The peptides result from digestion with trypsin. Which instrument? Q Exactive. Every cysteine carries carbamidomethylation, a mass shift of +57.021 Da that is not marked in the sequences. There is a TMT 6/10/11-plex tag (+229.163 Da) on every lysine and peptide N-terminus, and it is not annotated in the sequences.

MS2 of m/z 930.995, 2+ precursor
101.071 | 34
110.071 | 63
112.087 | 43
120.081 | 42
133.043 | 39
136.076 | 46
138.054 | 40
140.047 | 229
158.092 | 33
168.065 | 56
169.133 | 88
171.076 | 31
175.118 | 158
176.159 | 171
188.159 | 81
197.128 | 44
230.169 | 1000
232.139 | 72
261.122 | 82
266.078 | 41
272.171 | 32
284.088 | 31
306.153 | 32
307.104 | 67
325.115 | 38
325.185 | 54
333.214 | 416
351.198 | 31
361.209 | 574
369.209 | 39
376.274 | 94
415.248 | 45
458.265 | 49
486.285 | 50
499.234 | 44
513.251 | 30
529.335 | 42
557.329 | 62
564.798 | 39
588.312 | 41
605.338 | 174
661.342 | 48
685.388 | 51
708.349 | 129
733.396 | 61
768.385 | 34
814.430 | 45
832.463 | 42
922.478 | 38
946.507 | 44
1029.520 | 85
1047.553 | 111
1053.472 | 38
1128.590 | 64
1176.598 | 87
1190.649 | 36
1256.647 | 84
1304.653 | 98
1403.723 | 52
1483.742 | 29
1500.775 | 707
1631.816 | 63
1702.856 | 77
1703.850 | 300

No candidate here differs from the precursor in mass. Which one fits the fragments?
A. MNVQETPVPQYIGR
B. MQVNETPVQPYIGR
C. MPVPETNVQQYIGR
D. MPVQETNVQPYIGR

Select D (MPVQETNVQPYIGR).

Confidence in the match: 0.99
Marked peaks:
101.07: imm(Q)
112.09: imm(R-NH3)
136.08: imm(Y)
158.09: y1-NH3
169.13: internal-PV-CO
175.12: y1
197.13: internal-PV
230.17: cleaved tag
232.14: y2
261.12: internal-PY
325.19: internal-PVQ
333.21: a1
361.21: b1
458.27: b2
529.34: a3
557.33: b3
588.31: y5-NH3
605.34: y5
685.39: b4
733.40: y6
814.43: b5
832.46: y7
922.48: precursor-NH3++
946.51: y8
1029.52: b7
1047.55: y9
1128.59: b8
1176.60: y10
1256.65: b9
1304.65: y11
1403.72: y12
1483.74: y13-NH3
1500.78: y13